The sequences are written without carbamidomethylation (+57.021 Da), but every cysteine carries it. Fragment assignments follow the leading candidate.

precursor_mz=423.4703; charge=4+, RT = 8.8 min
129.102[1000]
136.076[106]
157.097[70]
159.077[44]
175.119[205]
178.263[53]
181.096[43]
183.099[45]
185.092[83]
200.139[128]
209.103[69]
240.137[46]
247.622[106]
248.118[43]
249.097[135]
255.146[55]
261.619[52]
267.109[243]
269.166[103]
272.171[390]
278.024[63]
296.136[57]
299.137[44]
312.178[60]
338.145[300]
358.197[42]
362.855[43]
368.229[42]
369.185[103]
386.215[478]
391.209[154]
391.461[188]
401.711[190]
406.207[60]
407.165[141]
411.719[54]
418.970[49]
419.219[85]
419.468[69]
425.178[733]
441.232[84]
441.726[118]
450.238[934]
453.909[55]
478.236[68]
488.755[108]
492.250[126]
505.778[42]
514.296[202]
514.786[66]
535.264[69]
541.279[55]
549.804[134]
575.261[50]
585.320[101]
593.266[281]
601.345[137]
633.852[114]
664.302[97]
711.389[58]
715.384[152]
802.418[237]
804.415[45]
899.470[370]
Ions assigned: y1 +R 175.119, y2 +P 272.171, y3 +N 386.215, y5 +SK 601.345, y6 +N 715.384, y6²⁺ 358.197, y7 +S 802.418, y7²⁺ 401.711, y8 +P 899.470, y8²⁺ 450.238, y10²⁺ +AK 549.804, y11²⁺ +A 585.320, y12²⁺ +P 633.852, y15⁴⁺ +HAS 391.209, b2 +(ac)-SH 267.109, b3 +A 338.145, b4 +S 425.178, b5²⁺ +P 261.619, b6 +A 593.266, b7 +A 664.302, y2-NH3 255.146, y3-NH3 369.185, y8-H2O²⁺ 441.232, y8-NH3²⁺ 441.726, b2-H2O 249.097, b4-H2O 407.165, b6-H2O 575.261, p-H2O⁴⁺ 418.970, internal SP-CO 157.097, internal AS 159.077, internal SP 185.092, internal AK 200.139, internal HA 209.103, internal HAS 296.136, internal PSN 299.137, internal PAAK 368.229, y15⁴⁺+i 391.461, p-H2O⁴⁺+i 419.219, p-H2O⁴⁺+2i 419.468
Interpretation: (ac)-SHASPAAKPSNSKNPR, 99%
Mods: acetylation on the N-terminus | Elemental formula: C70H115N25O24 | Precursor error: -1.5 ppm | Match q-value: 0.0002

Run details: The specimen is from Mus musculus. Recorded for this sample: material: brain; time: adult; extract: 80S ribosome (monosome) proteins. Proteins were subjected to digestion with trypsin. For these measurements the instrument was Orbitrap Fusion Lumos and fragmentation was done by HCD.